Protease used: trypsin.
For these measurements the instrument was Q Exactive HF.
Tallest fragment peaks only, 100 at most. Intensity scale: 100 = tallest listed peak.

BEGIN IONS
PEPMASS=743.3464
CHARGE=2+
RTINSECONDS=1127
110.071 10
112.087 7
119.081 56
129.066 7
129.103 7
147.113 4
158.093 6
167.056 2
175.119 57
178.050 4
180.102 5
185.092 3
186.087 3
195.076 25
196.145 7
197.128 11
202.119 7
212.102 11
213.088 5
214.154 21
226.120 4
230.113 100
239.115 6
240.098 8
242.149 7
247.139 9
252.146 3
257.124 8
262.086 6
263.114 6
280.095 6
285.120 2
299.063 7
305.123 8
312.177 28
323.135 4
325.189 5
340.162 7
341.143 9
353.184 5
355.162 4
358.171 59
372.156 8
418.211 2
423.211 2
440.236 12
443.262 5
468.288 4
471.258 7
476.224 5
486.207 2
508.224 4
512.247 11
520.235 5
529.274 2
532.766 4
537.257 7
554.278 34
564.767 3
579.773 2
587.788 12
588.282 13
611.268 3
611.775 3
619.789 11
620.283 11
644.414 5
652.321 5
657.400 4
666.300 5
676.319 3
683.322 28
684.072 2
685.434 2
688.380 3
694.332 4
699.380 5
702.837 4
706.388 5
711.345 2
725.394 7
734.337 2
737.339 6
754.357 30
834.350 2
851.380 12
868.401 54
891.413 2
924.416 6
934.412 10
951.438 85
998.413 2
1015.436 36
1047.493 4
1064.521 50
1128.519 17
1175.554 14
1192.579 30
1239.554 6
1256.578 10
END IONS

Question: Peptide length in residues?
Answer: Residue count: 12.

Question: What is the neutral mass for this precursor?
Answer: 1484.678 Da, obtained as 2 × (m/z − 1.00728).

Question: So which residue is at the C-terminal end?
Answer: R = arginine.

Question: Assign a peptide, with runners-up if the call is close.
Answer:
#1 TQQIM(+15.99)NAENQHR: near certain, 99%

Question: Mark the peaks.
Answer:
| m/z | ion |
|---|---|
| 175.119 | y1+ |
| 312.177 | y2+ |
| 440.236 | y3+ |
| 554.278 | y4+ |
| 683.322 | y5+ |
| 754.357 | y6+ |
| 868.401 | y7+ |
| 1015.436 | y8+ |
| 508.224 | y8++ |
| 1128.519 | y9+ |
| 564.767 | y9++ |
| 1256.578 | y10+ |
| 230.113 | b2+ |
| 358.171 | b3+ |
| 471.258 | b4+ |
| 158.093 | y1-NH3+ |
| 423.211 | y3-NH3+ |
| 537.257 | y4-NH3+ |
| 666.300 | y5-NH3+ |
| 851.380 | y7-NH3+ |
| 951.438 | y8-CH4SO+ |
| 998.413 | y8-NH3+ |
| 476.224 | y8-CH4SO++ |
| 1064.521 | y9-CH4SO+ |
| 532.766 | y9-CH4SO++ |
| 1192.579 | y10-CH4SO+ |
| 1239.554 | y10-NH3+ |
| 619.789 | y10-H2O++ |
| 620.283 | y10-NH3++ |
| 212.102 | b2-H2O+ |
| 213.088 | b2-NH3+ |
| 340.162 | b3-H2O+ |
| 341.143 | b3-NH3+ |
| 202.119 | a2+ |
| 443.262 | a4+ |
| 711.345 | precursor-CH4SO++ |
| 734.337 | precursor-H2O++ |
| 186.087 | internal NA |
| 214.154 | internal QI-CO |
| 242.149 | internal QI |
| 257.124 | internal QQ |
| 262.086 | internal M(+15.99)N |
| 110.071 | imm(H) |
| 112.087 | imm(R-NH3) |

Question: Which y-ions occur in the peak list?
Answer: y1, y2, y3, y4, y5, y6, y7, y8, y9 and y10.

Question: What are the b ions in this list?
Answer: b2, b3 and b4.